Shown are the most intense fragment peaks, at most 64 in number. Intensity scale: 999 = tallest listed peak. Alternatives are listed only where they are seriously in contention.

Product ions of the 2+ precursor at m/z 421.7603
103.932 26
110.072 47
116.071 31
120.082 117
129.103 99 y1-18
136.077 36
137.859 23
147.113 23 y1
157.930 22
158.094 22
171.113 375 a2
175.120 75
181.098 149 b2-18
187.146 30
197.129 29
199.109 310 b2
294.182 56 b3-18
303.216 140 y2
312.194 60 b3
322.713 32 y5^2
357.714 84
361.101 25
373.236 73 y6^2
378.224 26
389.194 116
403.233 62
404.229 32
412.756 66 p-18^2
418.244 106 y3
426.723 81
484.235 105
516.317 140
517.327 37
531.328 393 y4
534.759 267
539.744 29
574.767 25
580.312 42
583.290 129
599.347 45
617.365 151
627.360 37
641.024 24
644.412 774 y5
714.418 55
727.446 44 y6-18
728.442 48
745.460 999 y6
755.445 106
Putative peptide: PTLLDRK (prob. 0.99)
Chemical formula: C37H67N11O11; Mass error: +4.6 ppm; Explained intensity: 64%; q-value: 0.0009

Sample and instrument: Taxon: Acididesulfobacillus acetoxydans. Experimental condition: strain: DSM 29876; material: cells; medium: anoxic basal medium with glycerol and yeast extract; time: mid-exponential phase; treatment: sulfate as electron acceptor (20 mM sulfate). Protease: trypsin. Instrument and fragmentation method: Orbitrap Exploris 480, HCD.